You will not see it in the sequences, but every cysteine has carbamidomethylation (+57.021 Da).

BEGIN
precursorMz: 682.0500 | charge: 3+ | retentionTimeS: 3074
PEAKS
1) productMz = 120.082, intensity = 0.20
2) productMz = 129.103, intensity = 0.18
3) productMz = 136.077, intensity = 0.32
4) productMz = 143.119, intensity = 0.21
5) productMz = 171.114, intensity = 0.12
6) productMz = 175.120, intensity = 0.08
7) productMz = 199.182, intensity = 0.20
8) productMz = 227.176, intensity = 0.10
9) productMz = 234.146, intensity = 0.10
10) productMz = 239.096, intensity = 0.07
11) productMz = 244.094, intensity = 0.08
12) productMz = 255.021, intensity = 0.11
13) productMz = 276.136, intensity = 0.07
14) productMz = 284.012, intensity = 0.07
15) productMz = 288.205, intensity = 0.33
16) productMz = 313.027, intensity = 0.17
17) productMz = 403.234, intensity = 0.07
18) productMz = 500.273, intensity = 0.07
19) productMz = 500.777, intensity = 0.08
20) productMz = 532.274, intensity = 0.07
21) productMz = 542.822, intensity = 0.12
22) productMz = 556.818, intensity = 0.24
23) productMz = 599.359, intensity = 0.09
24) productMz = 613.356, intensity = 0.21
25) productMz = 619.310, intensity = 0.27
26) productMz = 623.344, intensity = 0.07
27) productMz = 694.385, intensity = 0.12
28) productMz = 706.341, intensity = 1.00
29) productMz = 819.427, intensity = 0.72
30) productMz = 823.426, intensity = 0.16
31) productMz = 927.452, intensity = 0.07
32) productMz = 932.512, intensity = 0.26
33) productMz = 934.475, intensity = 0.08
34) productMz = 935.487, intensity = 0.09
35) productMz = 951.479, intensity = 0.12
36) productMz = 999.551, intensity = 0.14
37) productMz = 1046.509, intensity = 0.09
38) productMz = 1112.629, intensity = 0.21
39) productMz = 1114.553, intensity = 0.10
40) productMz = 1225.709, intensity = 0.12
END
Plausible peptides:
- LKKELEEELLLSSEDLR (prob. 0.99)
Modifications: none
Elemental formula: C89H154N22O32
Calculated mass: 2043.1100 Da
Share of listed intensity explained: 60%
Backbone bonds with an ion: 9 of 16
Protein's organism: Homo sapiens
Ions assigned:
175.120,y1
199.182,int(LL-CO)
227.176,int(LL)
288.205,y2
403.234,y3
500.273,b8^2
500.777,b8^2 13C
532.274,y4
556.818,b9^2
613.356,b10^2
619.310,y5
706.341,y6
819.427,y7
932.512,y8
999.551,b8
1112.629,b9
1225.709,b10

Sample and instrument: Biological source: Homo sapiens. Peptides were generated by digestion with trypsin. Fragmentation: HCD.